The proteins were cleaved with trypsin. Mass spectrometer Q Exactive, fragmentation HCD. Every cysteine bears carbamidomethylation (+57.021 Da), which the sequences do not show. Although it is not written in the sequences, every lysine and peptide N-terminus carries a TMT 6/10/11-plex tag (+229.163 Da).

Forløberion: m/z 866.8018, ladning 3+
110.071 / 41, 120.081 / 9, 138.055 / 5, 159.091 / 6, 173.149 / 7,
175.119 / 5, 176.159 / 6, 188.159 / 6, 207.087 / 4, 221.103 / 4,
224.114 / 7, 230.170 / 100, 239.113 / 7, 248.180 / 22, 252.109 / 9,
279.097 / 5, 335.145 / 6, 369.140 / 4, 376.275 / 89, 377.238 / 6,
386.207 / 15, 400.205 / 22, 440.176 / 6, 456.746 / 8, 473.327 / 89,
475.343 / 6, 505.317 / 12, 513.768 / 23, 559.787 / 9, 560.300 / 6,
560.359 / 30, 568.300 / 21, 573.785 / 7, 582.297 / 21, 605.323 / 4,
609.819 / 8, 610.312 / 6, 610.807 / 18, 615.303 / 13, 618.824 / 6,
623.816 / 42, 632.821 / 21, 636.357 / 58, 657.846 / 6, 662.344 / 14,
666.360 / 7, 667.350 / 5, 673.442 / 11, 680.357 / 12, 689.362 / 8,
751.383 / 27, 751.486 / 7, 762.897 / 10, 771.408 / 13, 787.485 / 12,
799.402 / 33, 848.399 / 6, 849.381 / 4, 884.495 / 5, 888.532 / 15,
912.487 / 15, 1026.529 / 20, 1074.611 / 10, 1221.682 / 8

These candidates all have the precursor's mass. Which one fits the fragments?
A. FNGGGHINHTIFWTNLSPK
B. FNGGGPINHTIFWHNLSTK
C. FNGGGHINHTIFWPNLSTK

Candidate A: FNGGGHINHTIFWTNLSPK.

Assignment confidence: 99%
Explained peaks:
tag ion: 230.170
y2: 473.327
y1: 376.275
b10-H2O++: 623.816
imm(H): 110.071
b6: 799.402
y3: 560.359
b8++: 513.768
b6++: 400.205
b9++: 582.297
b10++: 632.821
b8: 1026.529
b7: 912.487
y6: 888.532
b5: 662.344
a6: 771.408
y5: 787.485
b11-H2O++: 680.357
y4: 673.442
y7: 1074.611
b12++: 762.897
imm(F): 120.081
internal NH: 252.109
y8: 1221.682
b7++: 456.746
b11++: 689.362
internal NH-CO: 224.114
b9-NH3++: 573.785
internal HT: 239.113
imm(W): 159.091
b1: 377.238
a7: 884.495
internal HT-H2O: 221.103
b4: 605.323